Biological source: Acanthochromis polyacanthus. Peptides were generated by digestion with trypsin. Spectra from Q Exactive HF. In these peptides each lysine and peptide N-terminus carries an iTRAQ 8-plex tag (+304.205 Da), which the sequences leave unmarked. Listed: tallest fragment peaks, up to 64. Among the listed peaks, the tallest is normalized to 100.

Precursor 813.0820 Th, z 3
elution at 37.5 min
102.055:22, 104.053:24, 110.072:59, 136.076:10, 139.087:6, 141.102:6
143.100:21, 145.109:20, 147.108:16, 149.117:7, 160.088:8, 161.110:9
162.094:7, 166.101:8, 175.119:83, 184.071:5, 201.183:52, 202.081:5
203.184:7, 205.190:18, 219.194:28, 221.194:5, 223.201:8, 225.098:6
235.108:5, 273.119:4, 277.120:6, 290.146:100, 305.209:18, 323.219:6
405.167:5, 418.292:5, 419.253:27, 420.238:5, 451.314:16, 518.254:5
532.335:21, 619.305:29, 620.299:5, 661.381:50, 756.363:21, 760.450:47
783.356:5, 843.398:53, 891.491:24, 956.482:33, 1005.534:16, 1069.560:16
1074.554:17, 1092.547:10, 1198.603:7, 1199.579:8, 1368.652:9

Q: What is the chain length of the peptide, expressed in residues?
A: Residue count: 18.

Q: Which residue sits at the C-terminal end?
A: R (arginine).

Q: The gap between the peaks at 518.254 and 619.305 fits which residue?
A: The gap comes to 101.051. The residue that fits is threonine (T), residue mass 101.048.

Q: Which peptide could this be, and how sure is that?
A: NIEVMNSFELLSHTIDDR
Conf.: 99%

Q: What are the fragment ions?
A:
mz,ion
290.146,y2
175.119,y1
110.072,immonium H
843.398,y7
661.381,b3
760.450,b4
956.482,y8
619.305,y5
419.253,b1
891.491,b5
104.053,immonium M
102.055,immonium E
532.335,b2
756.363,y6
1074.554,b16++
1069.560,y9
1005.534,b6
1092.547,b7
1368.652,b9
1198.603,y10
277.120,FE internal
225.098,SH internal
518.254,y4
235.108,SF internal
405.167,y3
184.071,NS-H2O internal
202.081,NS internal
273.119,y2-NH3

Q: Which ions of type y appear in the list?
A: y1, y2, y3, y4, y5, y6, y7, y8, y9 and y10.